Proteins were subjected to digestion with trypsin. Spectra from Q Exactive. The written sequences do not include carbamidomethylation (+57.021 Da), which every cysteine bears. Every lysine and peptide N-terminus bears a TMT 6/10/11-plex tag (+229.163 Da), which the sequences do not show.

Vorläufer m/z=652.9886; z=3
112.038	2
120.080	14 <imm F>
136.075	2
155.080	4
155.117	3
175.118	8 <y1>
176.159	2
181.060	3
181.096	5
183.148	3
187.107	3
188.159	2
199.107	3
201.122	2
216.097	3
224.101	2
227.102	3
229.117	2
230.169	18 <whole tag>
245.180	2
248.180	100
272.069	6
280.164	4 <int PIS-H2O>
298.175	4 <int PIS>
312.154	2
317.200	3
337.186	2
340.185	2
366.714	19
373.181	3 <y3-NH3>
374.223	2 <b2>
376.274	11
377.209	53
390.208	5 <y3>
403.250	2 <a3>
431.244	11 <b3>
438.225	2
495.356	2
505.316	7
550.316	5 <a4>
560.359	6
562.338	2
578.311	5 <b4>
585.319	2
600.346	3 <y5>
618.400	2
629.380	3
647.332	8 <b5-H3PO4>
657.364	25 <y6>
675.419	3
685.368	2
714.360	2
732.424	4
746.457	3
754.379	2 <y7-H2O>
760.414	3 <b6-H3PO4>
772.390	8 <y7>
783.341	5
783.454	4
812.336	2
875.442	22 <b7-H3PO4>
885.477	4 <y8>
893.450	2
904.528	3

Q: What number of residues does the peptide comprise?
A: 16 residues in total.

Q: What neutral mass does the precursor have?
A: From (m/z − 1.00728) × 3 we get 1955.944 Da.

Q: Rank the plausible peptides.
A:
1. GSGFS(ph)LDVIDGPISQR (90%)